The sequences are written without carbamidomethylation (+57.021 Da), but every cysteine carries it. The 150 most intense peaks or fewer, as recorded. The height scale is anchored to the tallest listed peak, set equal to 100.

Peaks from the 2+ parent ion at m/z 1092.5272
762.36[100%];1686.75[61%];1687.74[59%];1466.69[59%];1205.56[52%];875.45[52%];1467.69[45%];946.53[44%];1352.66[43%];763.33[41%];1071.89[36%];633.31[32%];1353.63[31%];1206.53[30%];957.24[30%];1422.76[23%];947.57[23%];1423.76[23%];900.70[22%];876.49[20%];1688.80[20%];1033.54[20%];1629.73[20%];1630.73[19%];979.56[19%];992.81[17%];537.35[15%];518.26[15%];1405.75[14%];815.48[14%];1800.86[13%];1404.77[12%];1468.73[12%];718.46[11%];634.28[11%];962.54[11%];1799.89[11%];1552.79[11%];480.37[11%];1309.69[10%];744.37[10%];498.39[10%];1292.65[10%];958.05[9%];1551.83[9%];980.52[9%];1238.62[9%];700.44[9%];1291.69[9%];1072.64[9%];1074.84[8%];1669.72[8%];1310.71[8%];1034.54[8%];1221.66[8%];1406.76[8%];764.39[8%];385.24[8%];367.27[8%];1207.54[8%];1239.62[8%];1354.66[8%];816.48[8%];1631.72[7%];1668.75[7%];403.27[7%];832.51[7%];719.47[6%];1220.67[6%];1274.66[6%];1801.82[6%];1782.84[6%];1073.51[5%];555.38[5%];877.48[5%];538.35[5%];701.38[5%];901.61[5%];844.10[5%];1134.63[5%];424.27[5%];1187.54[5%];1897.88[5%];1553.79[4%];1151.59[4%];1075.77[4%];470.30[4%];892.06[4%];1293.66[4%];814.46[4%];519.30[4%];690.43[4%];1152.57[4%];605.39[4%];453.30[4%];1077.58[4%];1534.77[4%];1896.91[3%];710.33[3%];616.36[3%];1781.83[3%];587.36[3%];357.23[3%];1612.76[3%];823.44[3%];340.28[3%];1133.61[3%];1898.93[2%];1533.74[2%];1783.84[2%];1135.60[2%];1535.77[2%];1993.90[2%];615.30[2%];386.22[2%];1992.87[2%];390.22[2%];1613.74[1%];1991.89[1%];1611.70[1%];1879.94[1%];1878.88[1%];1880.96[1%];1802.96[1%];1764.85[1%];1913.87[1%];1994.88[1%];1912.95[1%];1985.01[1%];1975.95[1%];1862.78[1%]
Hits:
  SLALLGYNFDGSAIEDDDIR - 99%
Chemical formula: C95H146N24O35
Share of listed intensity explained: 86%
Bonds covered: 16 of 19
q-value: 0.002
Source protein: SWI/SNF chromatin-remodeling complex subunit SNF5 (SNF5, P18480)
Location: 607-626
Protein's organism: Saccharomyces cerevisiae
Measured neutral mass: 2183.040 Da
Peak identities:
403.27 → y(3)
518.26 → y(4)
633.31 → y(5)
762.36 → y(6)
875.45 → y(7)
946.53 → y(8)
1033.54 → y(9)
1205.56 → y(11)
1352.66 → y(12)
1466.69 → y(13)
1629.73 → y(14)
1686.75 → y(15)
844.10 → y(15)²⁺
1799.89 → y(16)
900.70 → y(16)²⁺
957.24 → y(17)²⁺
992.81 → y(18)²⁺
385.24 → b(4)
498.39 → b(5)
555.38 → b(6)
718.46 → b(7)
832.51 → b(8)
979.56 → b(9)
1151.59 → b(11)
1238.62 → b(12)
1309.69 → b(13)
1422.76 → b(14)
1551.83 → b(15)
1896.91 → b(18)
615.30 → y(5)-H2O
616.36 → y(5)-NH3
744.37 → y(6)-H2O
1187.54 → y(11)-H2O
1611.70 → y(14)-H2O
1612.76 → y(14)-NH3
1668.75 → y(15)-H2O
1669.72 → y(15)-NH3
1782.84 → y(16)-NH3
367.27 → b(4)-H2O
480.37 → b(5)-H2O
537.35 → b(6)-H2O
700.44 → b(7)-H2O
814.46 → b(8)-H2O
815.48 → b(8)-NH3
962.54 → b(9)-NH3
1077.58 → b(10)-NH3
1133.61 → b(11)-H2O
1134.63 → b(11)-NH3
1220.67 → b(12)-H2O
1221.66 → b(12)-NH3
1291.69 → b(13)-H2O
1292.65 → b(13)-NH3
1404.77 → b(14)-H2O
1405.75 → b(14)-NH3
1533.74 → b(15)-H2O
1534.77 → b(15)-NH3
1764.85 → b(17)-NH3
1878.88 → b(18)-H2O
357.23 → a(4)
470.30 → a(5)
690.43 → a(7)
519.30 → y(4)+i
634.28 → y(5)+i
719.47 → b(7)+i
763.33 → y(6)+i
816.48 → b(8)-NH3+i
876.49 → y(7)+i
947.57 → y(8)+i
980.52 → b(9)+i
1034.54 → y(9)+i
1135.60 → b(11)-NH3+i
1152.57 → b(11)+i
1206.53 → y(11)+i
1239.62 → b(12)+i
1293.66 → b(13)-NH3+i
1310.71 → b(13)+i
1353.63 → y(12)+i
1406.76 → b(14)-NH3+i
1423.76 → b(14)+i
1467.69 → y(13)+i
1535.77 → b(15)-NH3+i
1552.79 → b(15)+i
1613.74 → y(14)-NH3+i
1630.73 → y(14)+i
1687.74 → y(15)+i
1783.84 → y(16)-NH3+i
1800.86 → y(16)+i
1897.88 → b(18)+i

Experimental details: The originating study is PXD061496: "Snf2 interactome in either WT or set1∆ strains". Sample origin: Saccharomyces cerevisiae. Sample details: material: Snf2-GFP affinity purification; extract: GFP nanobody pull-down, in-gel trypsin digest. The proteins underwent trypsin digestion. Instrument used: Orbitrap Fusion. Fragments were measured at unit resolution, so match them within 0.5 m/z.